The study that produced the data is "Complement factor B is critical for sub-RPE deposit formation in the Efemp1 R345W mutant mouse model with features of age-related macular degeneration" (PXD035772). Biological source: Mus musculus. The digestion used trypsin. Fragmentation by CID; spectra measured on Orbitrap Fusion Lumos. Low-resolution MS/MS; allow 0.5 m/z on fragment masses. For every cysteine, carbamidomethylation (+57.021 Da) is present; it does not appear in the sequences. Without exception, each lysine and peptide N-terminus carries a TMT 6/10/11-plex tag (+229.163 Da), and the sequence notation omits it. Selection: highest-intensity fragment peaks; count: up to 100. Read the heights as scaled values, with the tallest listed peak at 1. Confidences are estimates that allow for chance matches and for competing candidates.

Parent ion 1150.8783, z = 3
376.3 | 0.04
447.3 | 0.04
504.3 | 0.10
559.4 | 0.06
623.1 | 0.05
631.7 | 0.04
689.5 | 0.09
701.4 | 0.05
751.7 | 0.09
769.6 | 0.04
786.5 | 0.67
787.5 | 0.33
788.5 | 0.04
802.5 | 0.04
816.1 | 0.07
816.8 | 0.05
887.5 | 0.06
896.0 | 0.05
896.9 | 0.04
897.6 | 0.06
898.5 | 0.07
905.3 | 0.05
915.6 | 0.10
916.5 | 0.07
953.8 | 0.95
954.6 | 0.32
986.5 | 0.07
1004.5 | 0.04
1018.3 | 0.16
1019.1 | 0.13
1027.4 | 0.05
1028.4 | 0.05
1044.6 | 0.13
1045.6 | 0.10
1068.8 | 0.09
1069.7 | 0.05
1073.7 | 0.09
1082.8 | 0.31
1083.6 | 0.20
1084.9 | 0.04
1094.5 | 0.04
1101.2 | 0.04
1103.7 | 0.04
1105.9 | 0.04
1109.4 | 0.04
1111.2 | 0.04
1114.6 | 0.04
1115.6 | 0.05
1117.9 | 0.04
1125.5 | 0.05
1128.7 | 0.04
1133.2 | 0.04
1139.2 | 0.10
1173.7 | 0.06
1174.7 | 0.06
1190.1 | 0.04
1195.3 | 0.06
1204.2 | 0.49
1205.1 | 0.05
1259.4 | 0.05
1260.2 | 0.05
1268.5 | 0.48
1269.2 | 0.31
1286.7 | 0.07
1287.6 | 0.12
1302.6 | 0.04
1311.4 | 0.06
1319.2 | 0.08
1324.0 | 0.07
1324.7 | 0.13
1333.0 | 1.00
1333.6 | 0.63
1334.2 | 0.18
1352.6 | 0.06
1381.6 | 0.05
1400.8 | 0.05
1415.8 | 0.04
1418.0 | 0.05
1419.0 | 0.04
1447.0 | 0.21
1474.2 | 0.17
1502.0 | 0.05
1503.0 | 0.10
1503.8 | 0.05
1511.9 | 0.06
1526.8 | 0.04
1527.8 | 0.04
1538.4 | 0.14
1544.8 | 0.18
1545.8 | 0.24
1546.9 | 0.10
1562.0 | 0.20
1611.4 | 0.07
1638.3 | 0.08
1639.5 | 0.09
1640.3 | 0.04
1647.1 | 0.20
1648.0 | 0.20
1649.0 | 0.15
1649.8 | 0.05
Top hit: VTEGTIREEQ[Deamidated]EECDEELEEEPGQGAK
How sure: medium, 75%
Labelled peaks: y1+ at 376.3; y2+ at 447.3; y3+ at 504.3; b3+ at 559.4; y5+ at 689.5; y6+ at 786.5; y6+ iso1 at 787.5; y7-NH3+ at 898.5; y7+ at 915.6; y7+ iso1 at 916.5; b14++ at 953.8; b7+ at 986.5; b15++ at 1018.3; y8+ at 1044.6; y8+ iso1 at 1045.6; b16++ at 1082.8; b8+ at 1115.6; y9+ at 1173.7; b18++ at 1204.2; b19++ at 1268.5; y10+ at 1286.7; y20++ at 1311.4; b20++ at 1333.0; b21++ at 1381.6; y11+ at 1415.8; y23++ at 1447.0; b23++ at 1474.2; y12-H2O+ at 1526.8; y12-H2O+ iso1 at 1527.8; b25++ at 1538.4; y12+ at 1544.8; y25++ at 1562.0